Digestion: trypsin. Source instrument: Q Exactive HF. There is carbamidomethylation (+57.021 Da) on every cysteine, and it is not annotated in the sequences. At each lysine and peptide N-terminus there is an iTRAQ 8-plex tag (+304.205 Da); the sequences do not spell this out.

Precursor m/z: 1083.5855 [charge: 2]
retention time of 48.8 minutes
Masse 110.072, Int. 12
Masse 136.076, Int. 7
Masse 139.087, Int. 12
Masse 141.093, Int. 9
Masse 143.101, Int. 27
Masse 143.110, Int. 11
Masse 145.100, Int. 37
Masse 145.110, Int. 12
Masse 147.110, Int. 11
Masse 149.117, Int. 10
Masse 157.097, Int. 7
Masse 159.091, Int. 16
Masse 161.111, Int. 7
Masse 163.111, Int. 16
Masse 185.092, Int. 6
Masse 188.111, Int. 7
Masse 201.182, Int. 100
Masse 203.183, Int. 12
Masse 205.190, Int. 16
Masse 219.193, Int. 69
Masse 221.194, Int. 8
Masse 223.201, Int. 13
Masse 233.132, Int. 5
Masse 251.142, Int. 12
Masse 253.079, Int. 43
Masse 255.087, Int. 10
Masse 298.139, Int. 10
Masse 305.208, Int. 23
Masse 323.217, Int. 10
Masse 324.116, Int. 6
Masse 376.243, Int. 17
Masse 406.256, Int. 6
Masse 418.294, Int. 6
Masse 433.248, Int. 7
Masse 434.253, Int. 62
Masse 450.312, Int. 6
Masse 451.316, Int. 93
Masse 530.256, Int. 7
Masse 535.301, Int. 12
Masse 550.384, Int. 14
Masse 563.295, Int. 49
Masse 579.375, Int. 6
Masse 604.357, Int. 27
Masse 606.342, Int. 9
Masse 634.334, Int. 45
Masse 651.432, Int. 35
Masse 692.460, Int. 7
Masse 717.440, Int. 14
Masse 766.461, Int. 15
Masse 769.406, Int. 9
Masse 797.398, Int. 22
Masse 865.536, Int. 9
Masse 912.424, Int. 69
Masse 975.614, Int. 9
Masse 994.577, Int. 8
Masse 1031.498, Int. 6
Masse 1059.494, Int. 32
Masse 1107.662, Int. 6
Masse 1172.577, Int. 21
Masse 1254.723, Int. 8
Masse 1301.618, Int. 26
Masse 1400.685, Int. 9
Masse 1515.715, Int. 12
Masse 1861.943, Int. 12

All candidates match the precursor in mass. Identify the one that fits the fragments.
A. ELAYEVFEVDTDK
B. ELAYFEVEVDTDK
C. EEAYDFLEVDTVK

C
Matched b and y fragment ions: 2 for A, 2 for B and 18 for C.

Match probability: 90%
Matched peaks:
- 451.316: y_1+
- 912.424: b_5+
- 434.253: b_1+
- 563.295: b_2+
- 634.334: b_3+
- 651.432: y_3+
- 1059.494: b_6+
- 1301.618: b_8+
- 797.398: b_4+
- 1172.577: b_7+
- 766.461: y_4+
- 550.384: y_2+
- 535.301: a_2+
- 1515.715: b_10+
- 606.342: a_3+
- 769.406: a_4+
- 865.536: y_5+
- 1400.685: b_9+
- 994.577: y_6+
- 1254.723: y_8+
- 136.076: immonium Y
- 1031.498: a_6+
- 406.256: a_1+
- 1107.662: y_7+